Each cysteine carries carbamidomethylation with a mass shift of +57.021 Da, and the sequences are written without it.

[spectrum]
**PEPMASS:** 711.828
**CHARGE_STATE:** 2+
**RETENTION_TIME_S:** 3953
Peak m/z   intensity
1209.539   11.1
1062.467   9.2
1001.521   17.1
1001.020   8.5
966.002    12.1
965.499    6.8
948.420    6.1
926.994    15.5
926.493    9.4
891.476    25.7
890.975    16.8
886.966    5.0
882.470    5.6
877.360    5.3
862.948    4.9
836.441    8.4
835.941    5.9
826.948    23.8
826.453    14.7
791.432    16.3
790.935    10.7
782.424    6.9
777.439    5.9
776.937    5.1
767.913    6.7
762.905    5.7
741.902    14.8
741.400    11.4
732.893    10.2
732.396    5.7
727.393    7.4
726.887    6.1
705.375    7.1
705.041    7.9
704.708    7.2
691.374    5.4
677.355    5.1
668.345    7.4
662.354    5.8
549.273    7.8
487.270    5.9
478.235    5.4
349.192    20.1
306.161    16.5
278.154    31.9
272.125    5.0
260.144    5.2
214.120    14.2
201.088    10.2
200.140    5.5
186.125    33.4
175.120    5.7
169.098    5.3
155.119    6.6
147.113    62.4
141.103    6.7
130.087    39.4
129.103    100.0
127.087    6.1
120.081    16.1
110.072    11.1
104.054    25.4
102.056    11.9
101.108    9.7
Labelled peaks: 175.120 = y1 +R, 306.161 = y2 +M, 948.420 = y8, 1062.467 = y9 +N, 1209.539 = y10 +F, 214.120 = b2 +NV, 186.125 = a2, 102.056 = Imm-E, 104.054 = Imm-M, 120.081 = Imm-F
Candidate sequences:
#1 NVFNANENVDMR (90%)
Bond coverage: 5 of 11
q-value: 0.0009
Source protein: Ubiquinol-cytochrome c chaperone domain-containing protein (CAALFM_C602460CA, Q5AC35)
Protein positions: 242-253
Protein's organism: Candida albicans
Observed mass: 1421.641 Da

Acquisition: The sample was taken from Candida albicans. Sample conditions: material: isolated mitochondria; extract: FASP trypsin digest. Digested with trypsin. The instrument in this experiment was LTQ Orbitrap Elite; ions were fragmented by HCD.